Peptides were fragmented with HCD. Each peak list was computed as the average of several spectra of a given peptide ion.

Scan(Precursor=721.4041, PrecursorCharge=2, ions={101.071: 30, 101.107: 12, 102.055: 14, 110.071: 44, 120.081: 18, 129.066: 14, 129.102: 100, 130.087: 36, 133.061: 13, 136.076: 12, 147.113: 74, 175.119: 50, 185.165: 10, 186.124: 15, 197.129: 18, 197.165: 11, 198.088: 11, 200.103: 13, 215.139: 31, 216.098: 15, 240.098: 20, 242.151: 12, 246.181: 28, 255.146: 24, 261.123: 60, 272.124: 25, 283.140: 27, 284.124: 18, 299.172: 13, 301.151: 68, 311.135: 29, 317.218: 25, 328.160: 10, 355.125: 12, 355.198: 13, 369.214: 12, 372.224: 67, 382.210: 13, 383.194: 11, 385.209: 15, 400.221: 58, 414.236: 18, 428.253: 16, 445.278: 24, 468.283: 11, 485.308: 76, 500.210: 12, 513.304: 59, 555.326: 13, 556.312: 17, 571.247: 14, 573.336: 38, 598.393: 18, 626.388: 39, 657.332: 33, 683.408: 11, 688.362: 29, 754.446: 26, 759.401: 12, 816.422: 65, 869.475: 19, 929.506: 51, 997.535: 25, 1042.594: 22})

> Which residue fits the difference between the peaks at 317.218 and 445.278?
The spacing of 128.060 matches glutamine (Q), whose residue mass is 128.059.

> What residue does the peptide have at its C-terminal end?
Residue: lysine (K).

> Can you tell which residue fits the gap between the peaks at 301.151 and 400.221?
The residue matching the gap of 99.070 is valine (V), residue mass 99.068.

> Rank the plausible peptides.
KGDVIIGAN[Deamidated]QQAVK
Posterior probability: 99%
Close rivals: none

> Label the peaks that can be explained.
{"101.071": "imm Q", "101.107": "a1", "129.066": "int. GA", "129.102": "y1-H2O", "130.087": "y1-NH3", "147.113": "y1", "186.124": "b2", "200.103": "int. QA", "242.151": "int. IGA", "246.181": "y2", "272.124": "int. GDV", "283.140": "b3-H2O", "284.124": "b3-NH3", "299.172": "int. QAV", "301.151": "b3", "317.218": "y3", "328.160": "int. QQA", "369.214": "b8-NH3^2", "372.224": "a4", "382.210": "b4-H2O", "383.194": "b4-NH3", "385.209": "int. GDVI", "400.221": "b4", "428.253": "y4-NH3", "445.278": "y4", "485.308": "a5", "513.304": "b5", "556.312": "y5-NH3", "573.336": "y5", "598.393": "a6", "626.388": "b6", "683.408": "b7", "688.362": "y6", "754.446": "b8", "759.401": "y7", "816.422": "y8", "869.475": "b9", "929.506": "y9", "997.535": "b10", "1042.594": "y10"}

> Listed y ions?
y1, y2, y3, y4, y5, y6, y7, y8, y9 and y10.

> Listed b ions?
b2, b3, b4, b5, b6, b7, b8, b9 and b10.

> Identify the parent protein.
Periplasmic serine endoprotease DegP (degP, P0C0V0), residues 429 to 442.